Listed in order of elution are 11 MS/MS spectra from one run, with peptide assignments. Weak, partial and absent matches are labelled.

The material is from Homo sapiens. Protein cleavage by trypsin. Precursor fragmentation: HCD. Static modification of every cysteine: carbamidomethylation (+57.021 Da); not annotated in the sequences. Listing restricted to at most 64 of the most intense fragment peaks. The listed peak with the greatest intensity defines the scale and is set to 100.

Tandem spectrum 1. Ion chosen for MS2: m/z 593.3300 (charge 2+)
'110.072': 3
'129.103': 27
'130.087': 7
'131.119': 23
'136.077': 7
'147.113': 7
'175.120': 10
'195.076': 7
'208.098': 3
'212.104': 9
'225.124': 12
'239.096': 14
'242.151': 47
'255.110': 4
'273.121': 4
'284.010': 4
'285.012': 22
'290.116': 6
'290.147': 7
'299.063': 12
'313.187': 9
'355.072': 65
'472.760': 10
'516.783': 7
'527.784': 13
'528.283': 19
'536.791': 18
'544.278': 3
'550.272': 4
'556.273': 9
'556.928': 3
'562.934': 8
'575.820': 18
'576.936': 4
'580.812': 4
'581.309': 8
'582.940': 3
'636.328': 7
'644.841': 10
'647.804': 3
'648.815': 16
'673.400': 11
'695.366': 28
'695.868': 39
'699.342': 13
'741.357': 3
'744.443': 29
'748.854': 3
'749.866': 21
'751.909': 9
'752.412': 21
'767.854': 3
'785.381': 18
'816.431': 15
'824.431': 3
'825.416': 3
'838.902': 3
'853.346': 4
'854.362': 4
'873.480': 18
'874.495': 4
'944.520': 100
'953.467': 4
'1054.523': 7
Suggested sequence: LQAEAQ[Deamidated]QLRK (confidence 0.55) or LQAEAQQ[Deamidated]LRK (confidence 0.30)
Neutral mass: 1184.645 Da
Identified fragments for the leading candidate: 129.103 [y1-18], 130.087 [y1-17], 147.113 [y1], 225.124 [b2-17], 242.151 [b2], 313.187 [b3], 472.760 [y8(2+)], 527.784 [y9-18(2+)], 528.283 [y9-17(2+)], 536.791 [y9(2+)], 673.400 [y5], 744.443 [y6], 873.480 [y7], 944.520 [y8]

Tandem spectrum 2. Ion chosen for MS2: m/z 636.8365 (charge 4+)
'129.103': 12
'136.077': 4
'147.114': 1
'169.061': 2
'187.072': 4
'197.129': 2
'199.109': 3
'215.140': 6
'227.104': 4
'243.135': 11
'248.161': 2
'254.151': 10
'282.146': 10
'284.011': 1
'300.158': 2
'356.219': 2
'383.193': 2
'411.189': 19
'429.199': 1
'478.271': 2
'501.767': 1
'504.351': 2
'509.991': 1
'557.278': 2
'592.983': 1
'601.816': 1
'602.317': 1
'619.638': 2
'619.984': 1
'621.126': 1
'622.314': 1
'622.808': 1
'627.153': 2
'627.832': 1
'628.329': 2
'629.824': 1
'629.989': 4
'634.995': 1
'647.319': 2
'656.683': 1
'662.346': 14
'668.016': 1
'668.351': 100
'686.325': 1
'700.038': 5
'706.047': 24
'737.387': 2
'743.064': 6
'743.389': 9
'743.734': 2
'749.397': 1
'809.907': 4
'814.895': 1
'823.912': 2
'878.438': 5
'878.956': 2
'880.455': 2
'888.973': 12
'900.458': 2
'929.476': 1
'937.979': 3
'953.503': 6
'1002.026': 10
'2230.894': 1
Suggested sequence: EGLELPEDEEEKKKQEEKKTK (confidence 0.90)
Mods: none
Explained intensity: 68%
Neutral mass: 2543.317 Da
Identified fragments: 129.103 [y1-18], 147.114 [y1], 169.061 [b2-18], 187.072 [b2], 199.109 [int(PE-28)], 215.140 [int(LE-28)], 227.104 [int(PE)], 243.135 [int(LE)], 248.161 [y2], 282.146 [b3-18], 300.158 [b3], 356.219 [int(LEL)], 411.189 [b4-18], 429.199 [b4], 504.351 [y4], 592.983 [y14(3+)], 668.351 [y16(3+)], 706.047 [y17(3+)], 880.455 [y14-17(2+)], 888.973 [y14(2+)], 953.503 [y15(2+)], 1002.026 [y16(2+)]

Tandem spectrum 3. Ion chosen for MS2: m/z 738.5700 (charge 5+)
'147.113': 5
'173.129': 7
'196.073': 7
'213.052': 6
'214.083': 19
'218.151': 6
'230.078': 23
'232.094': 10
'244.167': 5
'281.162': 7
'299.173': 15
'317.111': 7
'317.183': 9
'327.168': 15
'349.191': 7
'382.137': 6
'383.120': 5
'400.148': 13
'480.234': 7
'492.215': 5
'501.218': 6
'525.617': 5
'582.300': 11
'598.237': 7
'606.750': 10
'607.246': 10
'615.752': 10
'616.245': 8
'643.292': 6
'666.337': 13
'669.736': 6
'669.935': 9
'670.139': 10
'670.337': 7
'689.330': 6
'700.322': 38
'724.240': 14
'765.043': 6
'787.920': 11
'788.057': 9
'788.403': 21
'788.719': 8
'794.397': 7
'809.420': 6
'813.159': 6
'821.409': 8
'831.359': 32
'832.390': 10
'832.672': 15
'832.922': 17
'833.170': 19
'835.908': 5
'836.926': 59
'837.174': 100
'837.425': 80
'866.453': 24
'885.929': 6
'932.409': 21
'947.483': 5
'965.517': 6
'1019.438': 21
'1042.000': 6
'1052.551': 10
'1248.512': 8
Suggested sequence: GSSIPSSSFHTSVHHQSIHTPASGPLSVGNISHNPK (confidence 0.90)
Mods: none
Explained intensity: 15%
Neutral mass: 3687.814 Da
Identified fragments: 147.113 [y1], 214.083 [b3-18], 232.094 [b3], 244.167 [y2], 327.168 [b4-18], 525.617 [y16(3+)], 582.300 [y5], 787.920 [y16(2+)], 832.390 [b9-18], 866.453 [y8], 965.517 [y9], 1052.551 [y10]

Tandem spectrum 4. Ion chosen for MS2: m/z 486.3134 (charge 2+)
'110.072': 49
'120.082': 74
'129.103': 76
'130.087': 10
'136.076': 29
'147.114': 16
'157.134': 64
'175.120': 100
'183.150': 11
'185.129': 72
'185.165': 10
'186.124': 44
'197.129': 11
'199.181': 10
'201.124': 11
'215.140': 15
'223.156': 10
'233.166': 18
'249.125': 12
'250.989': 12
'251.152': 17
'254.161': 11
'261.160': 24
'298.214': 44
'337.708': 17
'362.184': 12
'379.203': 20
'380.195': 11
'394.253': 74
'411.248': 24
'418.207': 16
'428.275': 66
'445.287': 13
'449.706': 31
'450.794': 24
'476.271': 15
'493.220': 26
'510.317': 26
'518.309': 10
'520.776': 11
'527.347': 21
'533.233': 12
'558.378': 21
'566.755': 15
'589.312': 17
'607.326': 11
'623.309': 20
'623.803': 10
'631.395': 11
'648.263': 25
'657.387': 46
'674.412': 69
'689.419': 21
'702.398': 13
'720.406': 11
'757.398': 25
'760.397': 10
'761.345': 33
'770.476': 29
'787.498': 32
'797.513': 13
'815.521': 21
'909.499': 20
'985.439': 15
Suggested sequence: ALLFVPRR (confidence 0.85) or AILFVPRR (confidence 0.15)
Mods: none
Explained intensity: 52%
Neutral mass: 970.612 Da
Identified fragments for the leading candidate: 120.082 [immonium F], 157.134 [a2], 175.120 [y1], 185.129 [b2], 197.129 [int(VP)], 233.166 [int(LF-28)], 254.161 [int(PR)], 261.160 [int(LF)], 298.214 [b3], 337.708 [y5(2+)], 394.253 [y6(2+)], 411.248 [y3-17], 428.275 [y3], 445.287 [b4], 450.794 [y7(2+)], 510.317 [y4-17], 527.347 [y4], 657.387 [y5-17], 674.412 [y5], 770.476 [y6-17], 787.498 [y6], 797.513 [b7]

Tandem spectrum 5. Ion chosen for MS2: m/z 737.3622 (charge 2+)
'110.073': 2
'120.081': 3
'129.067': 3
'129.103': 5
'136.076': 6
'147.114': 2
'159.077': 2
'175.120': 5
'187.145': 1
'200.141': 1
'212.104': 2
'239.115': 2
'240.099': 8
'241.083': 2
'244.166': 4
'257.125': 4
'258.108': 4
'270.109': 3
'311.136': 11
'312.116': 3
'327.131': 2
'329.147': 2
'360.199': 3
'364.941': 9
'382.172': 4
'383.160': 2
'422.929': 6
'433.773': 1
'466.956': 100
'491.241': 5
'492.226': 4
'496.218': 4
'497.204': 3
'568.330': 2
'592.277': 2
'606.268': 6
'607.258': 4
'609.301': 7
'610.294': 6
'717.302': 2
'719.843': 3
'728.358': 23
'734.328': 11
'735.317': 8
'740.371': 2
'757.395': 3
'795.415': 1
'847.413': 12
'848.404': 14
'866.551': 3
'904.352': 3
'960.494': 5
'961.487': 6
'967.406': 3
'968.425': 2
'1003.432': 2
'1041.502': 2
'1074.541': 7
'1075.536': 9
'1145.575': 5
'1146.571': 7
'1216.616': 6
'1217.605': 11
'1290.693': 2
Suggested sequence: QQ[Deamidated]AANLLQDMGQR (confidence 0.95)
Mods: deamidation on Q2
Explained intensity: 41%
Neutral mass: 1472.710 Da
Identified fragments: 175.120 [y1], 240.099 [b2-18], 241.083 [b2-17], 257.125 [int(AAN)], 258.108 [b2], 311.136 [b3-18], 312.116 [b3-17], 329.147 [b3], 360.199 [y3], 382.172 [b4-18], 383.160 [b4-17], 491.241 [y4], 496.218 [b5-18], 497.204 [b5-17], 606.268 [y5], 609.301 [b6-18], 717.302 [y6-17], 728.358 [parent-18(2+)], 734.328 [y6], 847.413 [y7], 960.494 [y8], 1074.541 [y9], 1075.536 [y9 iso1], 1145.575 [y10], 1146.571 [y10 iso1], 1216.616 [y11]

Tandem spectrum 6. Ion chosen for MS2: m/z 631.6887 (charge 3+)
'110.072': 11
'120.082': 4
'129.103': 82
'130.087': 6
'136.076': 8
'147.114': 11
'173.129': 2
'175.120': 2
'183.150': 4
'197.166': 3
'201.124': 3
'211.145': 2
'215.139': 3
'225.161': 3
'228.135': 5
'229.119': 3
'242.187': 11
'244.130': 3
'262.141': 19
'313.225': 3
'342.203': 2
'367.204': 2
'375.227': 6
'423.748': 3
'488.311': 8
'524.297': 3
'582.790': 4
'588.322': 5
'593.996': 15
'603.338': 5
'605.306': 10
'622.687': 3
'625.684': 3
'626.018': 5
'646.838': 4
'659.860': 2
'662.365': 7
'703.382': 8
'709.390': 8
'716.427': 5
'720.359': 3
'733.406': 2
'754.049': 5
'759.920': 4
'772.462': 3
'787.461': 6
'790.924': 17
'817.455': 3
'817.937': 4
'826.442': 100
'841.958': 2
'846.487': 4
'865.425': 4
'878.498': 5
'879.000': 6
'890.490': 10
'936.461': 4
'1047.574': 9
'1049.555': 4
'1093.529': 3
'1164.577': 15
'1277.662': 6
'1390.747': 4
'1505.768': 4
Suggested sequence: LKAYVRDPYALDLIDK (confidence 0.99)
Mods: none
Explained intensity: 72%
Neutral mass: 1892.044 Da
Identified fragments: 129.103 [y1-18], 130.087 [y1-17], 136.076 [immonium Y], 147.114 [y1], 201.124 [int(LD-28)], 225.161 [b2-17], 229.119 [int(LD)], 242.187 [b2], 244.130 [y2-18], 262.141 [y2], 313.225 [b3], 342.203 [int(LDL)], 375.227 [y3], 423.748 [b7(2+)], 488.311 [y4], 524.297 [y9(2+)], 593.996 [y15(3+)], 603.338 [y5], 625.684 [parent-18(3+)], 626.018 [parent-17(3+)], 659.860 [y11(2+)], 703.382 [b12(2+)], 709.390 [y12(2+)], 716.427 [y6], 759.920 [b13(2+)], 787.461 [y7], 790.924 [y13(2+)], 817.937 [y14-17(2+)], 826.442 [y14(2+)], 846.487 [b7], 890.490 [y15(2+)], 1047.574 [y9]

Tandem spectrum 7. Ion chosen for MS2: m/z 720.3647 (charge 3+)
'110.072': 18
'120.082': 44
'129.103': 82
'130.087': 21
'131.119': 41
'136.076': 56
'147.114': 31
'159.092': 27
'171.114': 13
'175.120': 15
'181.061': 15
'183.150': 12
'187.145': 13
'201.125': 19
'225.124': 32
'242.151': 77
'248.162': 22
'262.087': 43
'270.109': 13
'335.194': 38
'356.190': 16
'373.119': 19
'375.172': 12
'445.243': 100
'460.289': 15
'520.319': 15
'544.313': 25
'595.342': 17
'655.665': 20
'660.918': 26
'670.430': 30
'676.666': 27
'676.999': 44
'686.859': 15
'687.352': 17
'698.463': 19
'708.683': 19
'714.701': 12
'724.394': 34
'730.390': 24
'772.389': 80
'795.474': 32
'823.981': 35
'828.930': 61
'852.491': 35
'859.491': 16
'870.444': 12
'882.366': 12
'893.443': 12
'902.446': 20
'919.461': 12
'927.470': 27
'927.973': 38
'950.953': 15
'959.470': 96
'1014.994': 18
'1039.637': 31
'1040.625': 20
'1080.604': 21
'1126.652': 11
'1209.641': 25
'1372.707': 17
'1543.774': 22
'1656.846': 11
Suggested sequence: IQNM[Oxidation]LGNYEEVKEFLSTK (confidence 0.99)
Mods: oxidation on M4
Explained intensity: 60%
Neutral mass: 2158.072 Da
Identified fragments: 120.082 [immonium F], 129.103 [y1-18], 130.087 [y1-17], 136.076 [immonium Y], 147.114 [y1], 159.092 [y3-18(2+)], 171.114 [int(LG)], 201.125 [int(LS)], 225.124 [b2-17], 242.151 [b2], 248.162 [y2], 262.087 [int(NM[Oxidation])], 335.194 [y3], 356.190 [b3], 375.172 [int(NM[Oxidation]L)], 595.342 [y5], 686.859 [y11(2+)], 724.394 [y6], 772.389 [y13(2+)], 828.930 [y14(2+)], 852.491 [y7], 893.443 [y15-18(2+)], 902.446 [y15(2+)], 927.470 [y16-64(2+)], 927.973 [y16-64(2+) iso1], 950.953 [y16-17(2+)], 959.470 [y16(2+)], 1014.994 [y17-17(2+)], 1080.604 [y9], 1209.641 [y10], 1372.707 [y11], 1543.774 [y13], 1656.846 [y14]

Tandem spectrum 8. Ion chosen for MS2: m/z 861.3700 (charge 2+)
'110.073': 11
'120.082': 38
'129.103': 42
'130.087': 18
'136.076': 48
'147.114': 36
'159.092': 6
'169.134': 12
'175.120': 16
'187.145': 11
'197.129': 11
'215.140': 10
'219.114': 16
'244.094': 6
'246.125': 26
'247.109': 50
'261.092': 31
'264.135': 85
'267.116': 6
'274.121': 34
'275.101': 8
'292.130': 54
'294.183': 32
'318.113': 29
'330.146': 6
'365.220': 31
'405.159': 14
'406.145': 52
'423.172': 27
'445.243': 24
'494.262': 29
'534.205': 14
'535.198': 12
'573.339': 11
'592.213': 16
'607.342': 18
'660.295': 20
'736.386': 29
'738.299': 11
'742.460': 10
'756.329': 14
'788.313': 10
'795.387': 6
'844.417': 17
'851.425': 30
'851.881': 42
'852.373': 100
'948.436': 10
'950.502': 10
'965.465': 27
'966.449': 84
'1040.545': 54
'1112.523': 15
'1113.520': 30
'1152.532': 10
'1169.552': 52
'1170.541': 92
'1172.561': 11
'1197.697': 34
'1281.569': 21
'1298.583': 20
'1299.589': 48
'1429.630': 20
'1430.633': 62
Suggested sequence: QYMEGFN[Deamidated]DELEAFK (confidence 0.90)
Mods: deamidation on N7
Explained intensity: 68%
Neutral mass: 1720.725 Da
Identified fragments: 120.082 [immonium F], 129.103 [y1-18], 130.087 [y1-17], 136.076 [immonium Y], 147.114 [y1], 219.114 [int(AF)], 261.092 [int(ME)], 264.135 [a2], 274.121 [b2-18], 275.101 [b2-17], 292.130 [b2], 294.183 [y2], 318.113 [int(MEG)], 365.220 [y3], 405.159 [b3-18], 406.145 [b3-17], 423.172 [b3], 494.262 [y4], 534.205 [b4-18], 535.198 [b4-17], 592.213 [b5-17], 607.342 [y5], 736.386 [y6], 738.299 [b6-18], 851.425 [y7], 852.373 [parent-18(2+)], 948.436 [y8-18], 966.449 [y8], 1113.520 [y9], 1152.532 [y10-18], 1170.541 [y10], 1281.569 [y11-18], 1299.589 [y11], 1430.633 [y12]

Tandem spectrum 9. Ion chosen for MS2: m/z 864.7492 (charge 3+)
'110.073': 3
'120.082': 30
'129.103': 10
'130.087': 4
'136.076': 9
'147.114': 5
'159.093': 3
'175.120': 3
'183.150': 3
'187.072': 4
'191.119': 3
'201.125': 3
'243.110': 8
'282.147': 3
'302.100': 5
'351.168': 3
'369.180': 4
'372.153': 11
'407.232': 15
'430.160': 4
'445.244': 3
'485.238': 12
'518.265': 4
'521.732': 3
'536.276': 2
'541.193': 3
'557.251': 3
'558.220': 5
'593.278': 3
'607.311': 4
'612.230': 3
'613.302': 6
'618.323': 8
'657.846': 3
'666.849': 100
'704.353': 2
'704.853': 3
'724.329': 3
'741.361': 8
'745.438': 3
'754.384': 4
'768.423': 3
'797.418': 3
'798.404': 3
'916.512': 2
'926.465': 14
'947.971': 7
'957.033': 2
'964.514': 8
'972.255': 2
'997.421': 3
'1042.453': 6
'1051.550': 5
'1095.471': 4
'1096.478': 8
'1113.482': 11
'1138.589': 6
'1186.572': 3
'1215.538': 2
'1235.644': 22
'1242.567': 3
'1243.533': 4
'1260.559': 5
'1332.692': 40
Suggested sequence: NQEIQQGEDAFPPSSPLFAEPYK (confidence 0.99)
Mods: none
Explained intensity: 78%
Neutral mass: 2591.226 Da
Identified fragments: 120.082 [immonium F], 129.103 [y1-18], 130.087 [y1-17], 136.076 [immonium Y], 147.114 [y1], 187.072 [int(GE)], 243.110 [b2], 282.147 [int(PPS)], 302.100 [int(GED)], 369.180 [y6-17(2+)], 372.153 [b3], 407.232 [y3], 430.160 [int(QGED)], 485.238 [b4], 518.265 [y4-18], 536.276 [y4], 607.311 [y5], 613.302 [b5], 618.323 [y11(2+)], 657.846 [y12-18(2+)], 666.849 [y12(2+)], 724.329 [b6-17], 741.361 [b6], 754.384 [y6], 964.514 [y8], 1042.453 [b9], 1051.550 [y9], 1095.471 [b10-18], 1113.482 [b10], 1138.589 [y10], 1235.644 [y11], 1243.533 [b11-17], 1260.559 [b11], 1332.692 [y12]

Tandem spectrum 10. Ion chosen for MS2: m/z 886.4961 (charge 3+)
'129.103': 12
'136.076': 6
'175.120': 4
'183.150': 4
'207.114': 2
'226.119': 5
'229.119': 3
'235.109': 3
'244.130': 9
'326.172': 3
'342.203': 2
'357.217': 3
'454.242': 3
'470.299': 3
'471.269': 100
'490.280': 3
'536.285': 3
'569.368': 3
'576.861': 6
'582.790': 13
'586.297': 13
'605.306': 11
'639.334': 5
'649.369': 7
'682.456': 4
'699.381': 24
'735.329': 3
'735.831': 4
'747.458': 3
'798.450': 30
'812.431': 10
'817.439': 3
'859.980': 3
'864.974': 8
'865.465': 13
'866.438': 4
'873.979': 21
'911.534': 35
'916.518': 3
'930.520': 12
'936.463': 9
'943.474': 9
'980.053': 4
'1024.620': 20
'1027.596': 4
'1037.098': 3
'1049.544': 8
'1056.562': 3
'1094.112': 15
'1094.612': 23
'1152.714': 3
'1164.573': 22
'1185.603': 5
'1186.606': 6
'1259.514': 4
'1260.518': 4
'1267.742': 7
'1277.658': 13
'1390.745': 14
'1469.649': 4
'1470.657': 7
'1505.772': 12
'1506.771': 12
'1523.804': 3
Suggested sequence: AYVRDPYALDLIDKLLVLDPAQR (confidence 0.99)
Mods: none
Explained intensity: 82%
Neutral mass: 2656.466 Da
Identified fragments: 136.076 [immonium Y], 175.120 [y1], 207.114 [a2], 229.119 [int(LD)], 235.109 [b2], 244.130 [int(DK)], 326.172 [int(LDP)], 342.203 [int(LDL)], 357.217 [int(IDK)], 454.242 [y4-17], 470.299 [int(LIDK)], 471.269 [y4], 490.280 [b4], 576.861 [y10(2+)], 582.790 [b10(2+)], 586.297 [y5], 605.306 [b5], 639.334 [b11(2+)], 699.381 [y6], 747.458 [y13(2+)], 798.450 [y7], 817.439 [b14(2+)], 864.974 [b15-18(2+)], 865.465 [b15-17(2+)], 873.979 [b15(2+)], 911.534 [y8], 930.520 [b16(2+)], 936.463 [b8], 980.053 [b17(2+)], 1024.620 [y9], 1027.596 [b18-18(2+)], 1049.544 [b9], 1094.112 [b19(2+)], 1094.612 [b19(2+) iso1], 1152.714 [y10], 1164.573 [b10], 1267.742 [y11], 1277.658 [b11], 1390.745 [b12], 1505.772 [b13], 1506.771 [b13 iso1]

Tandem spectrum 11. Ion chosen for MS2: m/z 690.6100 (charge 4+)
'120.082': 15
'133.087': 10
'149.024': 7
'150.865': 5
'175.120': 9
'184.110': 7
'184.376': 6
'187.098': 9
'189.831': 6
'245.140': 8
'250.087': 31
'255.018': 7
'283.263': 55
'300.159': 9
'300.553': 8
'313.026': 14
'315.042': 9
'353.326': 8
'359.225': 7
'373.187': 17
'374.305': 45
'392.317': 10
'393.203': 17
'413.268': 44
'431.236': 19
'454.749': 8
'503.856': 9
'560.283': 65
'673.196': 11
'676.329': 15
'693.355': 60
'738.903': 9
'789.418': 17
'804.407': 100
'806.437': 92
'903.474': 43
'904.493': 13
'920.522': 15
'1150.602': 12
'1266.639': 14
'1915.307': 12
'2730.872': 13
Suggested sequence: NPPLAEALLSGSLETFSQVLMEQQR as its M+1 isotope (confidence 0.90)
Mods: none
Explained intensity: 51%
Neutral mass: 2758.411 Da (M+1 peak)
Identified fragments: 120.082 [immonium F], 175.120 [y1], 184.110 [a2], 431.236 [y3], 560.283 [y4], 676.329 [b7-17], 693.355 [b7], 789.418 [b8-17], 804.407 [y6], 806.437 [b8], 903.474 [y7], 1150.602 [b12]